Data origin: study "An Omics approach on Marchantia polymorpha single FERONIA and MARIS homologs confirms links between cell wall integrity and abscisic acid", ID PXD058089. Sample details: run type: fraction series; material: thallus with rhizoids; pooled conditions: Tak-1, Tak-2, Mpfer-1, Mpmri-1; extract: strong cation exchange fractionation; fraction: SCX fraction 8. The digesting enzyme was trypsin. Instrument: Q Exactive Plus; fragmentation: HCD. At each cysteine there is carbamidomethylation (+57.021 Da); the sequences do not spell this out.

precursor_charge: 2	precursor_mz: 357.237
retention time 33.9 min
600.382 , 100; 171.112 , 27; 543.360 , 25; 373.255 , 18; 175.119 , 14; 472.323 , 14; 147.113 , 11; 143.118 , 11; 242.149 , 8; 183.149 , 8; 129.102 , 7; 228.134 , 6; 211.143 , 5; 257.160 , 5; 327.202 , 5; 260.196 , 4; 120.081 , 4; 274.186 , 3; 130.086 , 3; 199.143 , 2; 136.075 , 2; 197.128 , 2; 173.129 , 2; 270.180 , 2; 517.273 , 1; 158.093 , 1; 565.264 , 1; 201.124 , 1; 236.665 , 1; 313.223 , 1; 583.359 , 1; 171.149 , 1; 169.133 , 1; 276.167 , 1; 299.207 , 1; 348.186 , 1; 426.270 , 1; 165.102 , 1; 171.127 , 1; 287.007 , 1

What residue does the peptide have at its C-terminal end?
Arginine (R)

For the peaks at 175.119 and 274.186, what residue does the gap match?
Here the gap is 99.067, a match for valine (V) with its residue mass of 99.068.

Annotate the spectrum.
175.119 y1 +R; 274.186 y2 +V; 373.255 y3 +V; 472.323 y4 +V; 236.665 y4^2+; 543.360 y5 +A; 600.382 y6 +G; 171.112 b2 +IG; 242.149 b3 +A; 158.093 y1-17; 257.160 y2-17; 583.359 y6-17; 143.118 a2; 171.149 int VV-28; 199.143 int VV; 228.134 int GAV; 270.180 int AVV; 327.202 int GAVV

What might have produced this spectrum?
IGAVVVR
Assignment confidence: very high, 98%

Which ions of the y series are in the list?
y1, y2, y3, y4, y5 and y6.

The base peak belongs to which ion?
The ion at m/z 600.382 is y6, corresponding to the last 6 residues (GAVVVR), charge 1+.

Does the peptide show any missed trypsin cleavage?
Zero missed sites.